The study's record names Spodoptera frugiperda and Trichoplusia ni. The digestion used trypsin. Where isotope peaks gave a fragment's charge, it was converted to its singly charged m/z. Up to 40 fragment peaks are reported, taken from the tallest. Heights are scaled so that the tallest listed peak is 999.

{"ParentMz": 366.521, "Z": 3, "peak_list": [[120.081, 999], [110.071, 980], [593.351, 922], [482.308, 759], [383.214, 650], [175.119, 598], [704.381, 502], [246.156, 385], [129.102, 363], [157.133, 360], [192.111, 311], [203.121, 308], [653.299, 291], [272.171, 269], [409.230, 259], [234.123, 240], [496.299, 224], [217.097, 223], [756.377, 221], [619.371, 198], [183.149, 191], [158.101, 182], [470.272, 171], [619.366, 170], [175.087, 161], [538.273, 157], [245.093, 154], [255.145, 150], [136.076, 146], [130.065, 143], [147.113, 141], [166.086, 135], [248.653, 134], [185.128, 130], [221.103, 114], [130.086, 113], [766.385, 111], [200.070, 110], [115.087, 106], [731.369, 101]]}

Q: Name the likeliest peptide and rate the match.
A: NFNEPIHAR 0.99

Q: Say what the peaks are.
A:
120.081  immonium F
110.071  immonium H
593.351  y5
383.214  y3
175.119  y1
704.381  y6-H2O
246.156  y2
192.111  y3^2
234.123  a2
496.299  y4
245.093  b2-NH3
248.653  y4^2

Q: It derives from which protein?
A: NADH dehydrogenase [ubiquinone] 1 beta subcomplex subunit 8, mitochondrial (LOC118262902, A0A2H1W0K5, Spodoptera frugiperda), residues 99 to 107; it is shared, with other genes numbering 1.

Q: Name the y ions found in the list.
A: y1, y2, y3, y4 and y5.

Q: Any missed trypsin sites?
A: There are none.